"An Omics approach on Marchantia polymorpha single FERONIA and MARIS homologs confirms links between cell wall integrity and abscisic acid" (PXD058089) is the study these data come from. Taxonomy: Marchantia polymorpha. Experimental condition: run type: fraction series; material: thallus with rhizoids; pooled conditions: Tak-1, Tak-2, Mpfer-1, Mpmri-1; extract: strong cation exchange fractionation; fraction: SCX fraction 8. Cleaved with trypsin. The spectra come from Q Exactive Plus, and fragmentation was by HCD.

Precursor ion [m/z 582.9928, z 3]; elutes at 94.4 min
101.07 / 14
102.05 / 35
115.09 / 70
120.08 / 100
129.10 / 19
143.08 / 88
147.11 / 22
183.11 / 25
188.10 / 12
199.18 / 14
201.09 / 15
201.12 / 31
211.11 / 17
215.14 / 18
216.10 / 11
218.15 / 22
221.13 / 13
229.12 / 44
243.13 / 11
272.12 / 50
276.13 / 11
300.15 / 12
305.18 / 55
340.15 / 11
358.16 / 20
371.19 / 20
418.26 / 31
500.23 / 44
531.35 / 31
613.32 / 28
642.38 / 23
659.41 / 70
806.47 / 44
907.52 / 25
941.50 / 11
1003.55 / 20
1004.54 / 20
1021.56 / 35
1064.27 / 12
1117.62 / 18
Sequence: AAEVEILNTFQLLSAK (0.99)
Modifications: none | Molecular formula: C79H131N19O25 | Precursor mass error: +0.1 ppm | Share of listed intensity explained: 95% | Bond coverage: 14 of 15 | Precursor neutral mass: 1745.957 Da | Order not shown by the fragments: none
Peaks accounted for:
m/z 147.11: y1 +K
m/z 218.15: y2 +A
m/z 305.18: y3 +S
m/z 418.26: y4 +L
m/z 531.35: y5 +L
m/z 659.41: y6 +Q
m/z 806.47: y7 +F
m/z 907.52: y8 +T
m/z 1021.56: y9 +N
m/z 143.08: b2 +AA
m/z 272.12: b3 +E
m/z 371.19: b4 +V
m/z 500.23: b5 +E
m/z 613.32: b6 +I
m/z 941.50: b9 +LNT
m/z 129.10: y1-H2O
m/z 201.12: y2-NH3
m/z 642.38: y6-NH3
m/z 1003.55: y9-H2O
m/z 1004.54: y9-NH3
m/z 1117.62: y10-NH3
m/z 115.09: a2
m/z 188.10: NT-CO internal
m/z 201.09: AE internal
m/z 211.11: EV-H2O internal
m/z 215.14: EI-CO internal
m/z 216.10: NT internal
m/z 229.12: EV internal
m/z 243.13: EI internal
m/z 276.13: FQ internal
m/z 300.15: AEV internal
m/z 340.15: EVE-H2O internal
m/z 358.16: EVE internal
m/z 101.07: Imm-Q
m/z 102.05: Imm-E
m/z 120.08: Imm-F